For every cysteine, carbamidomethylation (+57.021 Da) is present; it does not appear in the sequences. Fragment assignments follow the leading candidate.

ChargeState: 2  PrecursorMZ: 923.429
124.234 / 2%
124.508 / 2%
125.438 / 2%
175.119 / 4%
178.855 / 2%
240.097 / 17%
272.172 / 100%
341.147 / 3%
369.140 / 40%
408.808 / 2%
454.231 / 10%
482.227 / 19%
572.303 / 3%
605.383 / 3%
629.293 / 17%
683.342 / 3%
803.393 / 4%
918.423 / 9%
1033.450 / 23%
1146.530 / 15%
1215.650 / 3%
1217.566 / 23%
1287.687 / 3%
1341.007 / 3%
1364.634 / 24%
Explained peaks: {"y1 +R": 175.119, "y2 +P": 272.172, "y7": 803.393, "y8 +D": 918.423, "y9 +D": 1033.450, "y10 +L": 1146.530, "y11 +A": 1217.566, "y12 +F": 1364.634, "b2 +[Gln->pyro-Glu]-QQ": 240.097, "b3 +E": 369.140, "b4 +I": 482.227, "b5 +F": 629.293, "a3": 341.147, "a4": 454.231}
Call: [Gln->pyro-Glu]-QQEIFALDDLSESDPR [99%]
Calculated mass: 1844.8428 Da; Matched intensity: 92%; Bonds covered: 10 of 15; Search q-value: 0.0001; Source protein: Succinate--CoA ligase [GDP-forming] subunit beta, mitochondrial (LOC113492603, A0A7E5VCC1); Protein positions: 261-276; Taxon: Trichoplusia ni

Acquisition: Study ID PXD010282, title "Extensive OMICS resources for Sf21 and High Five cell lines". The study's record names Spodoptera frugiperda and Trichoplusia ni. The protein sample was treated with trypsin for digestion. The peak lists were processed by MaxQuant, which moves fragments of known charge to their 1+ m/z.